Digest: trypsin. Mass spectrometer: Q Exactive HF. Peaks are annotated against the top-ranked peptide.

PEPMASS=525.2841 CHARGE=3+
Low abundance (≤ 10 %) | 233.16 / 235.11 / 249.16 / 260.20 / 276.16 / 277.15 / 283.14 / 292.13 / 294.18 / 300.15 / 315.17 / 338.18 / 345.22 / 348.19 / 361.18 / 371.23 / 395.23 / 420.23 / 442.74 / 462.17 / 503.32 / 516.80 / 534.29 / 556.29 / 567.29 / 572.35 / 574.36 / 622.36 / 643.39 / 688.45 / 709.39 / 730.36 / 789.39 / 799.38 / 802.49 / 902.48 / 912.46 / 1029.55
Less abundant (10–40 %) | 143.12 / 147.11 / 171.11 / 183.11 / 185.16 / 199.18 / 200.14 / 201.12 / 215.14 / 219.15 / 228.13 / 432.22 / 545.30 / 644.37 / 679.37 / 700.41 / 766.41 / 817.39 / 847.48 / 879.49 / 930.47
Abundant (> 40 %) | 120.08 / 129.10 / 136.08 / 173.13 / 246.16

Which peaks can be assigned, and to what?
y2+ +AR (246.16) | y3+ +D (361.18) | y4+ +A (432.22) | y5+ +I (545.30) | y6+ +V (644.37) | b4+ (420.23) | b5+ +F (567.29) | b6+ +Y (730.36) | b7+ +S (817.39) | b8+ +I (930.47) | b9+ +V (1029.55) | b7-H2O+ (799.38) | b8-H2O+ (912.46) | a7+ (789.39) | a8+ (902.48) | internal SI-CO (173.13) | internal SI-H2O (183.11) | internal SI (201.12) | internal YA (235.11) | internal GYA (292.13) | internal IAD (300.15) | F immonium (120.08) | Y immonium (136.08)

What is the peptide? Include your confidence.
KGYAFYSIVIADAR
P(correct): 99%

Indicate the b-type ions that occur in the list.
b4, b5, b6, b7, b8 and b9.

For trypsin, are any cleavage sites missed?
1, located after K1.

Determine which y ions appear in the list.
y2, y3, y4, y5 and y6.

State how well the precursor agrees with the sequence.
The calculated m/z comes out at 525.2840, for an error of +0.3 ppm.